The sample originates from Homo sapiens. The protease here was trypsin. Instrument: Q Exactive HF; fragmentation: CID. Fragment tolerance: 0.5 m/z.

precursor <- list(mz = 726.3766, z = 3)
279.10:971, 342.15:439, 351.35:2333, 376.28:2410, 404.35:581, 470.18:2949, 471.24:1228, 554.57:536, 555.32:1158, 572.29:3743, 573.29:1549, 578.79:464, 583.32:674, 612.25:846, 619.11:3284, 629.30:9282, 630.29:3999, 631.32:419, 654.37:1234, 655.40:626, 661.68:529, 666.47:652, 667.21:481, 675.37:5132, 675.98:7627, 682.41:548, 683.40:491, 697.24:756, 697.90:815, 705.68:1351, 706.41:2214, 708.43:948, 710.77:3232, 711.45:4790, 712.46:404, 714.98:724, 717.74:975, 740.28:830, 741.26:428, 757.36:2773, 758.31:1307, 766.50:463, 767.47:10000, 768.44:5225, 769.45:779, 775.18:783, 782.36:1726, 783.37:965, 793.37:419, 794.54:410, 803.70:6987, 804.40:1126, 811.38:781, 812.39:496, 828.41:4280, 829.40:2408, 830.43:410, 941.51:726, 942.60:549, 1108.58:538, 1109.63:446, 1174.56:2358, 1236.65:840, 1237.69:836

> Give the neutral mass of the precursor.
2176.108 Da, calculated as (m/z − 1.00728) × 3.

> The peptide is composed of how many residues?
Its length is 17 residues.

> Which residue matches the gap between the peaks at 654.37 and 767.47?
The gap equals 113.10 and corresponds to leucine or isoleucine (L/I), which has a residue mass of 113.08.

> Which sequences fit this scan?
1) (tmtpro)-VSYIPDEQIAQGPENGR [99%]

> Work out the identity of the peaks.
767.47 -> b4+, 629.30 -> y6+, 803.70 -> b12++, 768.44 -> b4+ isotope, 675.37 -> b9++, 828.41 -> y8+, 630.29 -> y6+ isotope, 572.29 -> y5+, 619.11 -> b8++, 710.77 -> b10++, 757.36 -> y7+, 376.28 -> a1+, 829.40 -> y8+ isotope, 573.29 -> y5+ isotope, 705.68 -> y13++, 758.31 -> y7+ isotope, 654.37 -> b3+, 612.25 -> y6-NH3+, 1236.65 -> b8+, 740.28 -> y7-NH3+, 811.38 -> y8-NH3+, 941.51 -> y9+, 666.47 -> b9-H2O++, 655.40 -> b3+ isotope, 404.35 -> b1+, 942.60 -> y9+ isotope, 1108.58 -> b7+, 812.39 -> y8-NH3+ isotope, 1109.63 -> b7+ isotope, 741.26 -> y7-NH3+ isotope

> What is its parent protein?
Insulin-like growth factor 2 mRNA-binding protein 1 (IGF2BP1, Q9NZI8), residues 151 to 167.

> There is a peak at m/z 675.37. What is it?
Ion b9++ is the peak at m/z 675.37: the first 9 residues (VSYIPDEQI), charge 2+.

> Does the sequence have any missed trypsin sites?
There are none.